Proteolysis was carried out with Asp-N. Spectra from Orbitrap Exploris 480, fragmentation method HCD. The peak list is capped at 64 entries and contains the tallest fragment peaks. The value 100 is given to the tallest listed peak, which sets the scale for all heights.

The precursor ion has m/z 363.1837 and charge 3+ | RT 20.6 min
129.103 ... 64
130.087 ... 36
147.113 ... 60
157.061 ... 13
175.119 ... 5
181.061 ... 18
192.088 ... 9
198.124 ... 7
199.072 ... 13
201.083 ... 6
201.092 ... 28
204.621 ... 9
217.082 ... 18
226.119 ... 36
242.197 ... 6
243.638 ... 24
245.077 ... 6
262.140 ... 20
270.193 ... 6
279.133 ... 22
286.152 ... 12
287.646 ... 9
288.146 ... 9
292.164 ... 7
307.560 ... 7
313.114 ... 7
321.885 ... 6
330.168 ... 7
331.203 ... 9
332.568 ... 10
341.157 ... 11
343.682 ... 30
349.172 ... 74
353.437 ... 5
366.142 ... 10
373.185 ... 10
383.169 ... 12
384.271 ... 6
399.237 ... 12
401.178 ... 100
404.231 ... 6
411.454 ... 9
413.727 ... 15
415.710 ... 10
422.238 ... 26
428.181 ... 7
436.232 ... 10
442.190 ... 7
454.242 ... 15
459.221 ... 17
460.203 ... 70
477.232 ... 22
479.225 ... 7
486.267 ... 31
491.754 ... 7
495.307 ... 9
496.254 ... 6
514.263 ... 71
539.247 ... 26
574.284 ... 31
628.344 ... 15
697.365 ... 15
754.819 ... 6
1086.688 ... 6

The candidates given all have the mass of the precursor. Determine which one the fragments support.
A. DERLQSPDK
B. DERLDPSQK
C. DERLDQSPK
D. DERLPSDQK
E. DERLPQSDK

E, that is, DERLPQSDK. Matched b and y ions: 9 for A, 8 for B, 9 for C, 9 for D and 11 for E.

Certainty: 99%
Peaks accounted for:
* 147.113 = y1
* 262.140 = y2
* 349.172 = y3
* 477.232 = y4
* 574.284 = y5
* 287.646 = y5++
* 422.238 = y7++
* 245.077 = b2
* 401.178 = b3
* 201.092 = b3++
* 514.263 = b4
* 129.103 = y1-H2O
* 130.087 = y1-NH3
* 459.221 = y4-H2O
* 460.203 = y4-NH3
* 279.133 = y5-NH3++
* 413.727 = y7-NH3++
* 383.169 = b3-H2O
* 192.088 = b3-H2O++
* 496.254 = b4-H2O
* 217.082 = a2
* 373.185 = a3
* 486.267 = a4
* 198.124 = internal PQ-CO
* 226.119 = internal PQ
* 242.197 = internal RL-CO
* 270.193 = internal RL
* 286.152 = internal ER
* 399.237 = internal ERL
* 428.181 = internal PQSD
* 495.307 = internal RLPQ